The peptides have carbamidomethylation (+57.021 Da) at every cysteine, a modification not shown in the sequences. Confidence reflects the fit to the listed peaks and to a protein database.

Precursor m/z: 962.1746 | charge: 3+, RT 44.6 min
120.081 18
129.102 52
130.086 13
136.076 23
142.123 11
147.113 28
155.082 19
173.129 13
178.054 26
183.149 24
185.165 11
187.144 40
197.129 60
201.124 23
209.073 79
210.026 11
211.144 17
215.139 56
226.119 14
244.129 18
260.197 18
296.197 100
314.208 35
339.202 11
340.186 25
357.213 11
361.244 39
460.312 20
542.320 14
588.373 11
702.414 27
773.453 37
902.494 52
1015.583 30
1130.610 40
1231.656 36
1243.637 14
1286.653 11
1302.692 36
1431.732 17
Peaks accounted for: 129.102 = y1-H2O, 130.086 = y1-NH3, 147.113 = y1, 155.082 = int. PG, 173.129 = int. TV-CO, 183.149 = int. PL-CO, 187.144 = a2, 197.129 = b2-H2O, 201.124 = int. TV, 211.144 = int. PL, 215.139 = b2, 244.129 = int. DK, 260.197 = y2, 296.197 = b3-H2O, 314.208 = b3, 340.186 = int. PLE, 357.213 = int. LDK, 361.244 = y3, 460.312 = y4, 542.320 = b5, 588.373 = y5, 702.414 = y6, 773.453 = y7, 902.494 = y8, 1015.583 = y9, 1130.610 = y10, 1231.656 = y11, 1243.637 = b12, 1302.692 = y12, 1431.732 = y13
First choice: ITVLDKPGTCTGPLEATDIEANQVTLK
Match confidence: 99%
Formula: C124H210N32O44S
Error: +4.2 ppm
Explained intensity: 81%
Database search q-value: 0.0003
Measured neutral mass: 2883.502 Da

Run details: Organism: Macrostomum lignano. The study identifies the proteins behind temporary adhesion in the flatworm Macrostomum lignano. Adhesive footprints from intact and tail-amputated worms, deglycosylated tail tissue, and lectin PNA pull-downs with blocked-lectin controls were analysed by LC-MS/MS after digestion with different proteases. Experimental condition: strain: DV1; material: tail tissue; extract: deglycosylated. Digestion of the proteins employed trypsin. Fragmentation: HCD; instrument: Q Exactive.